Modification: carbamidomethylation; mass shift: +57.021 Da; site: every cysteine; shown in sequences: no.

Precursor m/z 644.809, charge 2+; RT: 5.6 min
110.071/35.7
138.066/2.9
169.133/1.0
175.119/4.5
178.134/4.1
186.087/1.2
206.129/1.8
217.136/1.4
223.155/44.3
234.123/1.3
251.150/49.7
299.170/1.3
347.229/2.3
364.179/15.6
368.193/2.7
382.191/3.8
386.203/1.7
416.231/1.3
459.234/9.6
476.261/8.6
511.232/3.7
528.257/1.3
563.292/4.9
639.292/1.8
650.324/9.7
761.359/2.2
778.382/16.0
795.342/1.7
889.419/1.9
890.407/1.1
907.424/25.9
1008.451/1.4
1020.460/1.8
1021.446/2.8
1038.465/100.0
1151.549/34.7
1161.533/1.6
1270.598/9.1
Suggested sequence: HLMEQSSPGFR
Estimated confidence: 99%
Modified residues: none
Share of listed intensity explained: 91%
Fragment ions:
ion	m/z
Imm-H	110.071
y1	175.119
a2	223.155
b2	251.150
b3-H2O	364.179
b3	382.191
y4-NH3	459.234
y4	476.261
b4	511.232
y5	563.292
b5	639.292
y6	650.324
y7-NH3	761.359
y7	778.382
b7-H2O	795.342
y8-H2O	889.419
y8	907.424
y9-H2O	1020.460
y9-NH3	1021.446
y9	1038.465
y10	1151.549

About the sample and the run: Recorded for this sample: material: cells. Protease: trypsin. Mass spectrometer used: Orbitrap Fusion Lumos.